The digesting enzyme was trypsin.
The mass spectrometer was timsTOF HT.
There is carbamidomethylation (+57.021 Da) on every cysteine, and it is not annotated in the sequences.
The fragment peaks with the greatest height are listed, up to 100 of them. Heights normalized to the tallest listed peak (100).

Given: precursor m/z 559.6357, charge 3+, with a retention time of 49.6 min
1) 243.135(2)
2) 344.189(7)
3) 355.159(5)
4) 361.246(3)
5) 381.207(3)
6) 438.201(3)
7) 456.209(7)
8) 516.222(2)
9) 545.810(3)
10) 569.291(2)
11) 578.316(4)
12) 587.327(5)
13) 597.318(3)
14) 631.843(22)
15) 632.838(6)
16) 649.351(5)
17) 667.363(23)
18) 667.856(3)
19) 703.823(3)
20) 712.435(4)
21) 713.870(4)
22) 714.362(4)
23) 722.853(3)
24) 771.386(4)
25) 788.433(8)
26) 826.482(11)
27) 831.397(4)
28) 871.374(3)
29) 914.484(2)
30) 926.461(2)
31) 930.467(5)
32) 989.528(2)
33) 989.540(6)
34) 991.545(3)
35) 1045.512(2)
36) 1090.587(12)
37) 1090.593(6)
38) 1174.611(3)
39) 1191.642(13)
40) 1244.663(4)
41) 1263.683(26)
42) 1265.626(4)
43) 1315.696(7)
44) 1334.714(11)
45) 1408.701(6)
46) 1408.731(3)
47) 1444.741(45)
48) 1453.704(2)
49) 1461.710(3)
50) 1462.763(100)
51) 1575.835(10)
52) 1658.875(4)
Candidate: TLEAATTYNHTLITK, 0.99
Formula: C74H121N19O25
Cleavages seen: 10 of 14
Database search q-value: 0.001
Precursor neutral mass: 1675.885 Da
Ion assignments: 1462.76 = y13; 1444.74 = y13-H2O; 667.36 = y12^2; 631.84 = y11^2; 1191.64 = y10; 1090.59 = y9; 826.48 = y7; 1575.84 = y14; 788.43 = y14^2; 1315.70 = y12-H2O; 989.54 = y8; 587.33 = y10-H2O^2; 1244.66 = y11-H2O; 712.44 = y6; 1174.61 = y10-NH3; 361.25 = y3; 243.14 = int LE; 569.29 = b6-H2O; 516.22 = int TYNH